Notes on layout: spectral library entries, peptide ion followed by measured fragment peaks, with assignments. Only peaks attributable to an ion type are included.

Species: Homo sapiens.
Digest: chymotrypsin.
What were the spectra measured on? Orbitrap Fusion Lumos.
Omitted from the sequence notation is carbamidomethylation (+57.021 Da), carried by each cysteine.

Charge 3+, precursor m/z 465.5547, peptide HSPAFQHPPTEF
101.071: 27 (imm Q) / 102.054: 92 (imm E) / 110.071: 390 (imm H)
120.081: 999 (imm F) / 166.086: 785 (y(1)) / 197.103: 127 (a(2))
225.098: 515 (b(2)) / 277.119: 190 (y(2)-18) / 278.151: 88 (int. PPT-18)
296.161: 46 (int. PPT) / 393.188: 89 (b(4)) / 403.189: 96 (b(7)^2)
425.202: 241 (int. PPTE) / 451.718: 74 (b(8)^2) / 541.761: 73 (b(10)-18^2)
550.769: 67 (b(10)^2) / 581.284: 179 (int. PAFQH) / 606.283: 80 (b(11)-18^2)
668.315: 101 (b(6)) / 777.380: 72 (a(7)) / 787.363: 129 (b(7)-18)
805.377: 139 (b(7))
Match confidence: very strong